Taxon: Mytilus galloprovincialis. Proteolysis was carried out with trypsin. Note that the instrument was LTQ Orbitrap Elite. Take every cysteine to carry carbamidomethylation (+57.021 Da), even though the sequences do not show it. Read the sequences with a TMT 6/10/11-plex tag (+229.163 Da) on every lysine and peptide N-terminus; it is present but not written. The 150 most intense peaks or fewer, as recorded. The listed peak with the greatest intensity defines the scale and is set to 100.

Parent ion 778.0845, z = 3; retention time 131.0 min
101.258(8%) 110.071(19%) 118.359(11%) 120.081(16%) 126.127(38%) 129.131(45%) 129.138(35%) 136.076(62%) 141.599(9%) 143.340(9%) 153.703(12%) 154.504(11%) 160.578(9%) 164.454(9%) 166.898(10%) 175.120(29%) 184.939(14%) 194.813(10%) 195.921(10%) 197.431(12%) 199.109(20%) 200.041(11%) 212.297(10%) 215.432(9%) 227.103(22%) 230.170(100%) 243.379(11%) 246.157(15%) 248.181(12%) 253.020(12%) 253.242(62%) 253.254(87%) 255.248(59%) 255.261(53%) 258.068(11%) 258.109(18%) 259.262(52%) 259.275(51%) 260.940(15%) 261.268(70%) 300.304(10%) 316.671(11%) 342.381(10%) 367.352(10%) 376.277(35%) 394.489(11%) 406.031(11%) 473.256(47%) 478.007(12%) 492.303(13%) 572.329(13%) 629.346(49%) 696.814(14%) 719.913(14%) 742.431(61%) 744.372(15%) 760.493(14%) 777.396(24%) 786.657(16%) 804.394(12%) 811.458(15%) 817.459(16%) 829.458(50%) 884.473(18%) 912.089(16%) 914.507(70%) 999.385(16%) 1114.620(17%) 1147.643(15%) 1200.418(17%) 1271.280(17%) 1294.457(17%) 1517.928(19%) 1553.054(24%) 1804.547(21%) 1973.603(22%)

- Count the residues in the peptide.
  Length: 19 residues.

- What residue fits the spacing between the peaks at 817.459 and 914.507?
  The spacing comes out at 97.048. That corresponds to proline (P), residue mass 97.053.

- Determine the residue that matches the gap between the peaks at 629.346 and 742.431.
  The interval measures 113.085 and matches leucine or isoleucine (L/I), residue mass 113.084.

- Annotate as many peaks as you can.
  175.120 y1, 246.157 y2, 817.459 y7, 914.507 y8, 1114.620 y10, 473.256 b2, 572.329 b3, 629.346 b4, 742.431 b5, 829.458 b6, 811.458 b6-18, 136.076 imm Y, 230.170 intact tag, 126.127 reporter ion, 129.131 reporter ion, 129.138 reporter ion

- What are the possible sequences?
  NEVGLSPEYSLPTQTLQAR, 0.99

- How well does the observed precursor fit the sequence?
  Taking 778.0831 as the calculated m/z, the error equals +1.9 ppm.

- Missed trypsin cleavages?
  No missed cleavages.

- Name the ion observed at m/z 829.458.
  The ion b6 accounts for m/z 829.458: the first 6 residues (NEVGLS), charge 1+.

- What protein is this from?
  Neural cell adhesion molecule (MGAL_10B029499, A0A8B6EE91), residues 588 to 606.